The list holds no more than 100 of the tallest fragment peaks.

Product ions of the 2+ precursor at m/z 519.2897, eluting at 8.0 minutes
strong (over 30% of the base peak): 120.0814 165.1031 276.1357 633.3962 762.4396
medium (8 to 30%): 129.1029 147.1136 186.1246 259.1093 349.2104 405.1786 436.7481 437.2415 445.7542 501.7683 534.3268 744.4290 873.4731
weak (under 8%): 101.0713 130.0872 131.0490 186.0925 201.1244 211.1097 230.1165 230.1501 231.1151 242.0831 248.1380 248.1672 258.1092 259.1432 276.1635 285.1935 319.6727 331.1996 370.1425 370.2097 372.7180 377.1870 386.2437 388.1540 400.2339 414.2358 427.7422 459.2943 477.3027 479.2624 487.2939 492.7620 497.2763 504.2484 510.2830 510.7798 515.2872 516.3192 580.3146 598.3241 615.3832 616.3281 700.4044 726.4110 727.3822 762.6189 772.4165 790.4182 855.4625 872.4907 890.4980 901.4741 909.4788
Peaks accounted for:
mz,ion
101.07,Q immonium
120.08,F immonium
129.10,y1-H2O
130.09,y1-NH3
147.11,y1
186.12,internal GK
230.12,internal QE-CO
230.15,y2-H2O
248.14,a2
258.11,internal QE
259.11,b2-NH3
276.14,b2
285.19,internal VGK
331.20,y3-H2O
349.21,y3
372.72,y7-H2O++
377.19,a3
386.24,internal VGKT
388.15,b3-NH3
405.18,b3
414.24,internal EVGK
436.75,y8-H2O++
437.24,y8-NH3++
445.75,y8++
459.29,y4-H2O
477.30,y4
504.25,b4
510.28,precursor-H2O++
510.78,precursor-NH3++
516.32,y5-H2O
534.33,y5
615.38,y6-H2O
633.40,y6
744.43,y7-H2O
762.44,y7
790.42,b7
872.49,y8-H2O
873.47,y8-NH3
890.50,y8
Sequence: FQEVGKTTK
Assignment confidence: 99%
Alternative assignments: none found
Chemical formula: C46H76N12O15
Backbone bonds with an ion: 8 of 8
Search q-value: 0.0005
Protein: Ferredoxin--NADP+ reductase (SAMN02745219_02205, A0A1M6I5J4)

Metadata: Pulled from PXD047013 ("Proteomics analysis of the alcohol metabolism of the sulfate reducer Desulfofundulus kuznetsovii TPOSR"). This sample is of Desulfofundulus sp. TPOSR origin. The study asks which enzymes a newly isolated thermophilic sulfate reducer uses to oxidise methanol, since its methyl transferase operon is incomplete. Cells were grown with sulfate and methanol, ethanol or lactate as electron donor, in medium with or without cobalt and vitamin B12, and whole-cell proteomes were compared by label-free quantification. The sample: strain: TPOSR (DSM 110707); genome: GCF_011393055.1; material: cells; treatment: methanol (20 mM) as electron donor; time: mid-exponential phase. The peptides result from digestion with trypsin. MS instrument: Orbitrap Exploris 480 | fragmentation: HCD.